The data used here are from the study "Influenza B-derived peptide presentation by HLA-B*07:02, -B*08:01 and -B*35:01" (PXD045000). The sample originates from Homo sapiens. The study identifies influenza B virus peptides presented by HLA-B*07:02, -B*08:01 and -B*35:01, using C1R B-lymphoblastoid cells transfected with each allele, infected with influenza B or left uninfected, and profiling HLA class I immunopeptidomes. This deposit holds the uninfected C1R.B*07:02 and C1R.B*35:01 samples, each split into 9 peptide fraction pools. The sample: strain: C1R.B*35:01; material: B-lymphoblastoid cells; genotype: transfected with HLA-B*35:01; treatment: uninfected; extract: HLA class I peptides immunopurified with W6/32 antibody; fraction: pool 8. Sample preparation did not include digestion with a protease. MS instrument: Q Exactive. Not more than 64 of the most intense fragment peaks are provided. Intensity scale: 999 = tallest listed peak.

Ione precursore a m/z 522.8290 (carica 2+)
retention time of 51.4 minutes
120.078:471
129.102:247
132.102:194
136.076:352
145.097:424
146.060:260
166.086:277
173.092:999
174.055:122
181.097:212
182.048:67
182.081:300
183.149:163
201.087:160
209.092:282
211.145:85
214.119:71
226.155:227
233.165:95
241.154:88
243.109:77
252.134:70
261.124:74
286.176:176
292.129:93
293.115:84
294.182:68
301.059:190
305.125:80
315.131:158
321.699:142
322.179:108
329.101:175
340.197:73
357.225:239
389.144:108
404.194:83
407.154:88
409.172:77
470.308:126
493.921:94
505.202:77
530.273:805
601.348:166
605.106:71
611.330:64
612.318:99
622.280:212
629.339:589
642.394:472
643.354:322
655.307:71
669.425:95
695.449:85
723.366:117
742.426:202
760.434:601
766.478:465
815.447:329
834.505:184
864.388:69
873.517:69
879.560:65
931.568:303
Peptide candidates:
1. LPKLKDLAF | weak, 60%
Neutral mass: 1043.643 Da
Peak labels: {"166.086": "y1", "183.149": "a2", "211.145": "b2", "695.449": "b6", "834.505": "y7", "879.560": "b8", "931.568": "y8"}